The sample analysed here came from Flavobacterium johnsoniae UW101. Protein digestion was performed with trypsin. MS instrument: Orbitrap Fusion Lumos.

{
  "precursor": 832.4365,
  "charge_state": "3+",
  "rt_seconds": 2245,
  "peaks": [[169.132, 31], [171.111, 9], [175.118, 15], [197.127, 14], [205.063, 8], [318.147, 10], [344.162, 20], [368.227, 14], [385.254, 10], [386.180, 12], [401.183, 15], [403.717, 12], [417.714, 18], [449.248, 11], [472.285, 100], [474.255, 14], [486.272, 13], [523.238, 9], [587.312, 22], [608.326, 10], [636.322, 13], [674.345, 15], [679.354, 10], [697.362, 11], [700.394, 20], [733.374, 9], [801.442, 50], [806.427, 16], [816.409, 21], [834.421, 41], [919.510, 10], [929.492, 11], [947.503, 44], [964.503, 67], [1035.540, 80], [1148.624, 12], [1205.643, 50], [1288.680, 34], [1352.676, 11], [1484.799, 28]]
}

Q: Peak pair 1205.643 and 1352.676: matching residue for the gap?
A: A residue mass of 147.035, that of methionine (M) with oxidation, matches the observed gap of 147.033.

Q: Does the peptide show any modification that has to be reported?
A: Affirmative: oxidation on M11.

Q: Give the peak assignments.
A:
169.13 → internal-PV-CO
171.11 → a2+
175.12 → y1+
197.13 → internal-PV
205.06 → internal-M[Oxidation]G
318.15 → internal-M[Oxidation]GL
344.16 → internal-PVM[Oxidation]
368.23 → y3-NH3+
385.25 → y3+
386.18 → internal-HTF
401.18 → internal-PVM[Oxidation]G
417.71 → b7++
449.25 → b4+
472.29 → y4+
474.26 → b8++
523.24 → internal-HTFH
587.31 → y5+
674.35 → b12++
679.35 → b6-H2O+
697.36 → b6+
700.39 → y6+
733.37 → internal-PLHTFH
801.44 → y7+
806.43 → a7+
816.41 → b7-H2O+
834.42 → b7+
919.51 → a8+
929.49 → b8-H2O+
947.50 → b8+
964.50 → y8+
1035.54 → y9+
1148.62 → y10+
1205.64 → y11+
1288.68 → y12-CH4SO+
1352.68 → y12+
1484.80 → y14-CH4SO+

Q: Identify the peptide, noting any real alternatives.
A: TPLHTFHIPVM[Oxidation]GLAYTIDSPIR, probability 99%